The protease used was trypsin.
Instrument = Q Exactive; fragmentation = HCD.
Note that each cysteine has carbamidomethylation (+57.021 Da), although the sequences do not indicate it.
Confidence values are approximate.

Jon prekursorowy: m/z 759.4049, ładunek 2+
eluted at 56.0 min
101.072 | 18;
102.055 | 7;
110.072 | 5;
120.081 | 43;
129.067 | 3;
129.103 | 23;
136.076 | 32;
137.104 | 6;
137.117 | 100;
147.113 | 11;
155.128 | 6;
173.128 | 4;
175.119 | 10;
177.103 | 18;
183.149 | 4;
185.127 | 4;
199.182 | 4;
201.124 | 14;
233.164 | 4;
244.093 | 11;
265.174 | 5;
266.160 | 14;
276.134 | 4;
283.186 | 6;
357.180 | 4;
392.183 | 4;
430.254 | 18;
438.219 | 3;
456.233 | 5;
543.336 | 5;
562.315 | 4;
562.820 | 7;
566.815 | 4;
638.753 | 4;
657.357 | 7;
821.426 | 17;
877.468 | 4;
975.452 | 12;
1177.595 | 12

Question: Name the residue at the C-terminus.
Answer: Residue: lysine (K).

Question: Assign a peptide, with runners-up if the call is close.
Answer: GFK(+8.01)DQIYDIFQK(+8.01) (confidence 99%)

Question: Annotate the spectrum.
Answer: 101.072 Q immonium, 120.081 F immonium, 136.076 Y immonium, 137.117 y1-H2O, 155.128 y1, 177.103 a2, 244.093 int. DQ, 265.174 y2-H2O, 266.160 y2-NH3, 276.134 int. FQ, 283.186 y2, 392.183 int. IYD, 430.254 y3, 438.219 b4-H2O, 456.233 b4, 543.336 y4, 657.357 y10^2, 821.426 y6, 975.452 b8, 1177.595 y9

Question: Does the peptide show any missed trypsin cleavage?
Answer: It has none.

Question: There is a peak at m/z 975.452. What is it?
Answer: m/z 975.452 = b8; the first 8 residues (GFKDQIYD), charge 1+.

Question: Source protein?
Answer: Eukaryotic initiation factor 4A-I (EIF4A1, P60842, Homo sapiens), residues 191 to 202.